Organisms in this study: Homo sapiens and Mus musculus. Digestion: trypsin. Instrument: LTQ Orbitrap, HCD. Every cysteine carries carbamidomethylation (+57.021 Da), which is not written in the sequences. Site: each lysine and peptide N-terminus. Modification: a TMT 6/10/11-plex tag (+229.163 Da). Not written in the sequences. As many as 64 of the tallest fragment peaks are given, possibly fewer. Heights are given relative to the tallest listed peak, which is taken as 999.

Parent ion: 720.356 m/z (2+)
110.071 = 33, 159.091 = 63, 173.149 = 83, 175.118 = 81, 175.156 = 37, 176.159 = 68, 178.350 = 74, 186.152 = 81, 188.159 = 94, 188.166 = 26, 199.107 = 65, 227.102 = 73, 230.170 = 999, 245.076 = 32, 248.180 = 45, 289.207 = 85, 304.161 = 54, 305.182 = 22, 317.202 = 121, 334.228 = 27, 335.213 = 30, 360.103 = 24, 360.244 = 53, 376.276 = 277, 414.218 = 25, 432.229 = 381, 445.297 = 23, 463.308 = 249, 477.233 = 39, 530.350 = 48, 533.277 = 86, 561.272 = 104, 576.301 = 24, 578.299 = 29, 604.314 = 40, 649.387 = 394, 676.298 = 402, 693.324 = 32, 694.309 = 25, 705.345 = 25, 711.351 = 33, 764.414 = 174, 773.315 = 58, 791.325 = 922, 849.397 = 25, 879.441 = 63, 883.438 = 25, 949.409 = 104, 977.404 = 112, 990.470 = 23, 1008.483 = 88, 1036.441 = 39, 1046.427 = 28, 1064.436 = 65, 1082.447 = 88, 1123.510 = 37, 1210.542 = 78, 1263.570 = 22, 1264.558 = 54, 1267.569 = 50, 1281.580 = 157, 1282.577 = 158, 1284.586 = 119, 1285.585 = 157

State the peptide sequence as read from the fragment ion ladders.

The precursor sits at m/z 720.356 with charge 2+, so the neutral mass is 1438.697 Da.

y ions, from the C-terminus, starting at water plus a proton (19.018):
y1 376.276: +357.258 = K(+229.16)
y2 463.308: +87.032 = S
y3 649.387: +186.079 = W
y4 764.414: +115.027 = D
y5 879.441: +115.027 = D
y6 1008.483: +129.042 = E
y7 1123.510: +115.027 = D
Difference between MH+ and the last y ion: 316.19 = S with the terminal +229.16

From the N-terminus, the b series, with one proton (1.007) as its origin:
b1 317.202: +316.195 = S with the terminal +229.16
b2 432.229: +115.027 = D
b3 561.272: +129.043 = E
b4 676.298: +115.026 = D
b5 791.325: +115.027 = D
b6 977.404: +186.079 = W
b7 1064.436: +87.032 = S
From the end of the b ladder to the whole peptide (MH+, less water): 357.26 = K(+229.16)

The spectrum matches SDEDDWSK, whose calculated mass is 1438.698 Da.

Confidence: 99%
Annotation: 159.091 [imm(W)] | 230.170 [cleaved tag] | 245.076 [internal-DE] | 289.207 [a1] | 317.202 [b1] | 360.103 [internal-DED] | 376.276 [y1] | 414.218 [b2-H2O] | 432.229 [b2] | 445.297 [y2-H2O] | 463.308 [y2] | 533.277 [a3] | 561.272 [b3] | 649.387 [y3] | 676.298 [b4] | 711.351 [precursor-H2O++] | 764.414 [y4] | 773.315 [b5-H2O] | 791.325 [b5] | 879.441 [y5] | 949.409 [a6] | 977.404 [b6] | 990.470 [y6-H2O] | 1008.483 [y6] | 1036.441 [a7] | 1046.427 [b7-H2O] | 1064.436 [b7] | 1123.510 [y7]